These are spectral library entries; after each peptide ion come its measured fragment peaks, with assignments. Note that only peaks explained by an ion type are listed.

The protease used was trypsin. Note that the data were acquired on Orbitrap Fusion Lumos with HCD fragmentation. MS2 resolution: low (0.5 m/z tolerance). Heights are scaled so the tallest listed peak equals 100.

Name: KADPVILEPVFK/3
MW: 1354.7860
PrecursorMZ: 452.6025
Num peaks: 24
197.1 18 y3++
294.3 45 y2
297.2 13 b3-H2O
315.2 30 b3
393.3 9 y3
412.3 33 b4
413.2 7 b4 M+1
483.4 11 a5
490.4 100 y4
491.4 28 y4 M+1
494.3 9 b5-NH3
511.4 98 b5
512.3 30 b5 M+1
601.4 26 y5-H2O
619.4 22 y5
620.4 10 y5 M+1
624.4 54 b6
625.4 19 b6 M+1
732.5 55 y6
733.5 26 y6 M+1
737.5 11 b7
738.5 5 b7 M+1
845.6 21 y7
846.6 14 y7 M+1
Est. probability: 0.99

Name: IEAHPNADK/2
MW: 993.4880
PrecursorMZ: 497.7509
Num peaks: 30
215.1 27 a2
243.1 28 b2
262.1 6 y2
314.2 5 b3
333.2 5 y3
341.3 12 y6++
376.9 24 y7++
432.4 25 y8-H2O++
441.4 26 y8++
447.2 6 y4
451.3 20 b4
452.3 6 b4 M+1
526.3 6 y5-H2O
544.3 100 y5
545.3 31 y5 M+1
662.4 2 b6
663.3 8 y6-H2O
681.4 18 y6
682.4 6 y6 M+1
733.4 4 b7
734.3 5 y7-H2O
735.4 7 y7-NH3
736.4 2 y7-NH3 M+1
752.4 51 y7
753.4 22 y7 M+1
848.4 15 b8
849.5 7 b8 M+1
863.4 7 y8-H2O
881.5 30 y8
882.5 13 y8 M+1
Est. probability: 0.99

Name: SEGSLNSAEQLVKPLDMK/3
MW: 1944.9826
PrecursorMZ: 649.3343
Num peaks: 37
189.1 85 a2
217.0 59 b2
256.1 9 b3-H2O
274.2 19 b3
278.1 52 y2
343.2 18 b4-H2O
361.2 9 b4
393.2 12 y3
446.3 7 a5
474.2 8 b5
529.4 8 y14+++
536.3 9 y9++
585.3 9 y5-H2O
600.8 22 y10++
603.4 79 y5
604.3 28 y5 M+1
636.3 13 y11++
680.0 47 y12++
731.5 41 y6
732.5 16 y6 M+1
737.1 61 y13++
793.8 31 y14++
830.6 34 y7
831.5 17 y7 M+1
857.4 22 b9-H2O
865.8 100 y16++
900.5 8 b17++
943.6 20 y8
944.6 14 y8 M+1
1054.7 16 y9-NH3
1055.7 7 y9-NH3 M+1
1071.7 15 y9
1072.8 8 y9 M+1
1200.8 24 y10
1201.6 10 y10 M+1
1271.6 8 y11
1358.8 12 y12
Est. probability: 0.99

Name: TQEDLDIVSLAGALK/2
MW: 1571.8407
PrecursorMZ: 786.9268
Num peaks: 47
202.1 7 a2
212.1 10 b2-H2O
230.2 85 b2
260.2 9 y2
313.3 4 y3-H2O
341.2 4 b3-H2O
342.1 8 b3-NH3
359.2 20 b3
388.3 27 y4
389.2 4 y4 M+1
441.3 7 y5-H2O
456.2 9 b4-H2O
457.2 16 b4-NH3
458.3 5 b4-NH3 M+1
459.3 37 y5
460.3 6 y5 M+1
474.2 28 b4
475.3 4 b4 M+1
559.4 7 a5
569.3 9 b5-H2O
572.4 19 y6
573.3 7 y6 M+1
587.3 10 b5
659.5 71 y7
660.4 19 y7 M+1
684.4 8 b6-H2O
685.4 9 b6-NH3
686.3 5 b6-NH3 M+1
702.4 15 b6
703.4 4 b6 M+1
727.6 19 y14-H2O++
758.5 73 y8
759.5 24 y8 M+1
815.5 5 b7
871.6 41 y9
872.6 19 y9 M+1
986.7 87 y10
987.7 35 y10 M+1
1099.8 35 y11
1100.7 17 y11 M+1
1214.8 51 y12
1215.7 33 y12 M+1
1325.8 13 y13-H2O
1343.9 100 y13
1344.9 67 y13 M+1
1454.8 6 y14-NH3
1455.8 4 y14-NH3 M+1
Est. probability: 0.99

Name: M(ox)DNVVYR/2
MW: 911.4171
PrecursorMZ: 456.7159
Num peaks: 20
175.1 33 y1
235.2 5 a2
245.1 5 b2-H2O
263.1 30 b2
321.2 15 y2-NH3
338.3 72 y2
359.2 6 b3-H2O
377.1 20 b3
378.0 5 b3 M+1
420.3 8 y3-NH3
437.3 100 y3
438.3 33 y3 M+1
476.2 16 b4
536.4 65 y4
537.4 19 y4 M+1
650.4 73 y5
651.4 32 y5 M+1
748.4 3 y6-NH3
765.5 47 y6
766.4 26 y6 M+1
Est. probability: 0.99

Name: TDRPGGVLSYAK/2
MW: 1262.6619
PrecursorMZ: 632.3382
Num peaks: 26
201.2 16 y2-NH3
218.2 55 y2
345.2 12 a3
356.2 9 b3-NH3
364.2 9 y3-NH3
373.2 47 b3
381.3 27 y3
446.4 12 y9++
468.3 30 y4
469.2 10 y4 M+1
524.5 82 y10++
581.4 10 y5
683.4 42 b7
684.4 12 b7 M+1
796.5 42 b8
797.5 18 b8 M+1
865.5 59 b9-H2O
873.5 11 y9-H2O
883.5 100 b9
884.5 34 b9 M+1
891.5 52 y9
892.5 21 y9 M+1
1046.6 84 b10
1047.6 42 y10
1117.6 83 b11
1118.6 46 b11 M+1
Est. probability: 0.99